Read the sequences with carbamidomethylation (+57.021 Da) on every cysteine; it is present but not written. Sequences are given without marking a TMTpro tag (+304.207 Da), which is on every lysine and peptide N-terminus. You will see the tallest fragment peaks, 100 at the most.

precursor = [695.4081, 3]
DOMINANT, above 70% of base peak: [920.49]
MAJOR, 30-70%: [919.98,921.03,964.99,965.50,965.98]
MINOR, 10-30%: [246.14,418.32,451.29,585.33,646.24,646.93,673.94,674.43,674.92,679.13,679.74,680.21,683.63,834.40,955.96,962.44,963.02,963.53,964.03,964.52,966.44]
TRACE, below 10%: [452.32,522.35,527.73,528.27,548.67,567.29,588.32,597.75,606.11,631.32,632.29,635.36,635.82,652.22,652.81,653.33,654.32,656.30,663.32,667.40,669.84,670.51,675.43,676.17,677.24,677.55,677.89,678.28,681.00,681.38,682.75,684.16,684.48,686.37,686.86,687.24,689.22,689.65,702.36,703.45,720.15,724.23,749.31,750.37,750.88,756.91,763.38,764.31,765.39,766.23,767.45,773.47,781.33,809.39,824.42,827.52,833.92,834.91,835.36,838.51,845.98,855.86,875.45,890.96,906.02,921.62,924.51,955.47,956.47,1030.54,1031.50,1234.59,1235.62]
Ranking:
* LGIGGAQELSLRPLEAR | 0.99
Modifications: only the fixed ones
Chemical formula: C85[13C]7H159N25[15N]2O27
Precursor error: -2.4 ppm
Share of listed intensity explained: 21%
Backbone bonds with an ion: 8 of 16
From protein: Phostensin (PPP1R18, Q6NYC8)
Residues: 154-170
Species: Homo sapiens
Neutral mass: 2083.202 Da
Order taken from the database: G2-I3, Q7-E8, L9-R12, P13-E15
Interpreted peaks: 246.14 = y2, 418.32 = b1, 527.73 = y9 2+, 567.29 = y5-H2O, 585.33 = y5, 588.32 = b3, 674.43 = a5, 702.36 = b5, 749.31 = y14 2+, 773.47 = b6, 834.40 = y16 2+, 920.49 = b15 2+, 955.96 = b16 2+, 1030.54 = b8

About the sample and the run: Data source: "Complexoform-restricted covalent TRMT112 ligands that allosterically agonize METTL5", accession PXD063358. Source organism: Homo sapiens. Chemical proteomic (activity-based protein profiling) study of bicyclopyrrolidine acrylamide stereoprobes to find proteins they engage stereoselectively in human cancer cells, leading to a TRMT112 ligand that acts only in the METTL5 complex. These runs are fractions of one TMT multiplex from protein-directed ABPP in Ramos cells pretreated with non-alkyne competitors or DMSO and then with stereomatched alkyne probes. Experimental condition: strain: Ramos; material: cells; extract: streptavidin enrichment of probe-labelled proteins (protein-directed ABPP); method: TMT multiplex, MS3, Orbitrap; multiplexed conditions: DMSO or competitors FWG-1A, FWG-1B, FWG-2A, FWG-2B (50 µM, 3 h) followed by alkyne probes FWG-3A, FWG-3B, FWG-4A, FWG-4B (10 µM, 1 h); fraction: 08. Peptides were generated by digestion with trypsin. Fragmentation = CID. Fragments were measured at unit resolution, so match them within 0.5 m/z.